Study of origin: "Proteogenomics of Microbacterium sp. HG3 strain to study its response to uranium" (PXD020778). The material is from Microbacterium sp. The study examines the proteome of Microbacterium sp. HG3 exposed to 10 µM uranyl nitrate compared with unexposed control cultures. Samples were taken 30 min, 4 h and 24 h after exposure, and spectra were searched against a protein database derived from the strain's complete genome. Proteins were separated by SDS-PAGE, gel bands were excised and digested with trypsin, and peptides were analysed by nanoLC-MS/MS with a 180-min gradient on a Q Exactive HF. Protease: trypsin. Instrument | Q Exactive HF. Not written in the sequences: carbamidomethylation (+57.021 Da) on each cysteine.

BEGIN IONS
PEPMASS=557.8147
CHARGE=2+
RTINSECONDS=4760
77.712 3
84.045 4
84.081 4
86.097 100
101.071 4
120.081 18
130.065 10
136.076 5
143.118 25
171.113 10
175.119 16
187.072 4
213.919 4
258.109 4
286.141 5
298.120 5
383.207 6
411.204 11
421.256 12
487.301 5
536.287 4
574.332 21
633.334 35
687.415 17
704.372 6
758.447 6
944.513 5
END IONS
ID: GLDAALSALAGR
Probability correct: 99%
Formula: C47H83N15O16; Error: +0.6 ppm; Neutral mass: 1113.615 Da; Order taken from the database: G1-L2, A8-G11
Annotated peaks: 86.097 (immonium L/I); 143.118 (a(2)); 574.332 (y(6)); 687.415 (y(7)); 175.119 (y(1)); 171.113 (b(2)); 758.447 (y(8)); 944.513 (y(10)); 286.141 (b(3)); 487.301 (y(5)); 258.109 (int DAA); 187.072 (int DA)